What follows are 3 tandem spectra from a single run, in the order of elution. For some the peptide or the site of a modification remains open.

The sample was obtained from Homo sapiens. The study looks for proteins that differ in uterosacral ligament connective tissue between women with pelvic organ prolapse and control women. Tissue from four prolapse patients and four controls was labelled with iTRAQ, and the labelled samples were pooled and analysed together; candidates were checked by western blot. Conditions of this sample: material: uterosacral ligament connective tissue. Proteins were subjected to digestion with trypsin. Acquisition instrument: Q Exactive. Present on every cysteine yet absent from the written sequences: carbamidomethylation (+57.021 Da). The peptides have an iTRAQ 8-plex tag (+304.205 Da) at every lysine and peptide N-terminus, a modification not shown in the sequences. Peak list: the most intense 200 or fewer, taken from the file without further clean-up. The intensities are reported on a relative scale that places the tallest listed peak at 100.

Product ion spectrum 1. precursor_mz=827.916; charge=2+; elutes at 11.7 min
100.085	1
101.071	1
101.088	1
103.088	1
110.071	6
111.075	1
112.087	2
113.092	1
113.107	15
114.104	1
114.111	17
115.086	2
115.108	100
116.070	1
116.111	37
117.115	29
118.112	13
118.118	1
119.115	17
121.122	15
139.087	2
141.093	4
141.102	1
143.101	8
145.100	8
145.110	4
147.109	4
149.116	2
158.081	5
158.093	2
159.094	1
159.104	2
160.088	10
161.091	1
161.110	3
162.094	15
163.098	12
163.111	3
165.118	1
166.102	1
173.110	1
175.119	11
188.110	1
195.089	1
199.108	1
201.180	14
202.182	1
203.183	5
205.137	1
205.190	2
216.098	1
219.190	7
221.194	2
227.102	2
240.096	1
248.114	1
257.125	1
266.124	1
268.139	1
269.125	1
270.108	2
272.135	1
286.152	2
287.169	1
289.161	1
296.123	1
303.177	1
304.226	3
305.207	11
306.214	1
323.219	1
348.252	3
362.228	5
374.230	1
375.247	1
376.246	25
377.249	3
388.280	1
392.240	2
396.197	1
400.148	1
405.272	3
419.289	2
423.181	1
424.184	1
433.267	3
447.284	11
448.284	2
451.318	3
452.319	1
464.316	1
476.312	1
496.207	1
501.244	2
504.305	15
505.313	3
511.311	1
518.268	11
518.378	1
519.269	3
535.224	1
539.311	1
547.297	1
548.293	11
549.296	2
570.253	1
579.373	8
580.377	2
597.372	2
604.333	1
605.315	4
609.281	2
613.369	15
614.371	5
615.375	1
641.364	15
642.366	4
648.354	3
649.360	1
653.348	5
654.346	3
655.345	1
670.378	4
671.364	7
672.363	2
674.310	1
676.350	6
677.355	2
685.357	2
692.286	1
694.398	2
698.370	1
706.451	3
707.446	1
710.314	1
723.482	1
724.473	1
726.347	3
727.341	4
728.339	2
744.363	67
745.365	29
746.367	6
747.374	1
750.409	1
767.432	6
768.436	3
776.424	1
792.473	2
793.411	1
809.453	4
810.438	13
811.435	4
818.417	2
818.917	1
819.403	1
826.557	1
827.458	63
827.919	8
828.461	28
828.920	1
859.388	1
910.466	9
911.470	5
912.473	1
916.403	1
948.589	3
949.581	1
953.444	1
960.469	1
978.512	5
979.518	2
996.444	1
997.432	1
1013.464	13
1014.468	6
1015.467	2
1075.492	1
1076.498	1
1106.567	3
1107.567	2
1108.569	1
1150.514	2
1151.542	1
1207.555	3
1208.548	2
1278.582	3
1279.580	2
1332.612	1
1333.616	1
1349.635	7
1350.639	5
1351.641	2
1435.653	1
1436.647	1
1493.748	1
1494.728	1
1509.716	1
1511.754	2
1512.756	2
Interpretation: AAGHPGDPESQQR with an M+1 precursor [99%]
Elemental formula: C61[13C]7H108N23[15N]O24
Calculated mass: 1652.8173 Da
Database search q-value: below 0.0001
Matched peaks: 175.119 y1, 303.177 y2, 518.268 y4, 744.363 y6, 859.388 y7, 916.403 y8, 1013.464 y9, 1150.514 y10, 1207.555 y11, 1278.582 y12, 376.246 b1, 447.284 b2, 504.305 b3, 641.364 b4, 910.466 b7, 158.093 y1-17, 286.152 y2-17, 501.244 y4-17, 726.347 y6-18, 727.341 y6-17, 996.444 y9-17, 348.252 a1, 419.289 a2, 476.312 a3, 613.369 a4, 818.417 parent-18(2+), 195.089 int(GH), 199.108 int(PE-28), 216.098 int(SQ), 227.102 int(PE), 257.125 int(QQ), 266.124 int(AGH), 270.108 int(PGD), 570.253 int(PESQQ), 101.071 imm Q, 110.071 imm H, 112.087 imm R-17, 113.107 reporter ion, 114.104 reporter ion, 114.111 reporter ion, 115.108 reporter ion, 116.111 reporter ion, 117.115 reporter ion, 118.112 reporter ion, 118.118 reporter ion, 119.115 reporter ion, 121.122 reporter ion, 111.075 imm H iso1, 159.094 y1-17 iso1, 377.249 b1 iso1, 448.284 b2 iso1, 505.313 b3 iso1, 519.269 y4 iso1, 614.371 a4 iso1, 615.375 a4 iso2, 642.366 b4 iso1, 728.339 y6-17 iso1, 745.365 y6 iso1, 746.367 y6 iso2, 747.374 y6 iso3, 818.917 parent-18(2+) iso1, 911.470 b7 iso1, 912.473 b7 iso2, 1014.468 y9 iso1, 1015.467 y9 iso2, 1208.548 y11 iso1, 1279.580 y12 iso1

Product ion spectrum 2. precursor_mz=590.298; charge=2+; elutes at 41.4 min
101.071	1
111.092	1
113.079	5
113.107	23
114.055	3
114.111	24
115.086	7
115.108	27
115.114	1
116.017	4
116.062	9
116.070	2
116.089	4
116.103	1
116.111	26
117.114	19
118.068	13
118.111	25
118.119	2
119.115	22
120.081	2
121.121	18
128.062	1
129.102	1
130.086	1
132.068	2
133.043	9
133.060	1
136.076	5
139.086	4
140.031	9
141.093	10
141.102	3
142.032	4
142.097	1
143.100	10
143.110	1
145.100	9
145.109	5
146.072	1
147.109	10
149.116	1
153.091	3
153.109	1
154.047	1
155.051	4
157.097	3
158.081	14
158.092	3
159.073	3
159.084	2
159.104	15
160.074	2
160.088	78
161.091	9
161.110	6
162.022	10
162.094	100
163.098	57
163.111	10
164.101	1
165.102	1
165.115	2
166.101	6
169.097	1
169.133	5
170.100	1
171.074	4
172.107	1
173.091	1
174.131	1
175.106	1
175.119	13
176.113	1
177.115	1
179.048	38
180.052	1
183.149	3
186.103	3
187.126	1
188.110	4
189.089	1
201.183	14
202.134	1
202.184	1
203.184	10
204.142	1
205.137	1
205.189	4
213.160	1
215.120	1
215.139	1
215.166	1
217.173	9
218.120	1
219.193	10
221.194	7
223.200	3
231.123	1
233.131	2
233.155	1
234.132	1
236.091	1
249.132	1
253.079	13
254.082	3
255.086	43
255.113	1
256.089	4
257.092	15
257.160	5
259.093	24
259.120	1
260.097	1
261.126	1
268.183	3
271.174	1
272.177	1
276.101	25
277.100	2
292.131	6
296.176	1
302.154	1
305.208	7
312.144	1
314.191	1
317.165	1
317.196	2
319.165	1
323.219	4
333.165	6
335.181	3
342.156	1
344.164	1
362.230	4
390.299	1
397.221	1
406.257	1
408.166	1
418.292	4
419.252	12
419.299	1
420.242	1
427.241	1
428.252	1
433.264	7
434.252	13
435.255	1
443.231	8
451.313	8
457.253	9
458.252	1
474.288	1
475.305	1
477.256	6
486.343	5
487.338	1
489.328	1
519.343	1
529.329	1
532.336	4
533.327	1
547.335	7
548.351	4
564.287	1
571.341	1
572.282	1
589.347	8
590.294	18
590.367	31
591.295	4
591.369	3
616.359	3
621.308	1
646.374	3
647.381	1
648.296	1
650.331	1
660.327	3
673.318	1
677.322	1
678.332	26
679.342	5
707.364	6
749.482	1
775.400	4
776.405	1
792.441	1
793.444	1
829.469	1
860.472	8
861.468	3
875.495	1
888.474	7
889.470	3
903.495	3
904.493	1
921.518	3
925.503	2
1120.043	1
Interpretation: GDSGGPLLC [70%]; GDSGGPLIC [10%]
The I/L forms fit the peaks equally well.
Matched peaks (top candidate): 179.048 y1, 292.131 y2, 362.230 b1, 477.256 b2, 564.287 b3, 621.308 b4, 678.332 b5, 775.400 b6, 888.474 b7, 660.327 b5-18, 860.472 a7, 133.043 imm C(cam), 113.107 reporter ion, 114.111 reporter ion, 115.108 reporter ion, 115.114 reporter ion, 116.103 reporter ion, 116.111 reporter ion, 117.114 reporter ion, 118.111 reporter ion, 118.119 reporter ion, 119.115 reporter ion, 121.121 reporter ion, 180.052 y1 iso1, 776.405 b6 iso1, 861.468 a7 iso1, 889.470 b7 iso1

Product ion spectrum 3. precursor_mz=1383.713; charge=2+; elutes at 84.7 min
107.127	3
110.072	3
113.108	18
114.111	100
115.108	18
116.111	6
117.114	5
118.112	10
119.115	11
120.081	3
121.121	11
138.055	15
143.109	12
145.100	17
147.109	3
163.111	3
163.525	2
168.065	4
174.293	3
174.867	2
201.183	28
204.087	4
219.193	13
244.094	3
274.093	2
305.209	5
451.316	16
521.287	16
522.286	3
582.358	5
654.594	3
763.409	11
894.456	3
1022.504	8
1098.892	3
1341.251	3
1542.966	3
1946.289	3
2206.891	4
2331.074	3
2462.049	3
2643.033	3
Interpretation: TDLEMQIESLNEELAYMK with an M+1 precursor [90%]
Elemental formula: C106[13C]14H197N27[15N]2O40S2
Calculated mass: 2764.4124 Da
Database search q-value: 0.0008
Matched peaks: 451.316 y1, 582.358 y2, 521.287 b2, 763.409 b4, 894.456 b5, 1022.504 b6, 305.209 intact tag, 113.108 reporter ion, 114.111 reporter ion, 115.108 reporter ion, 116.111 reporter ion, 117.114 reporter ion, 118.112 reporter ion, 119.115 reporter ion, 121.121 reporter ion, 522.286 b2 iso1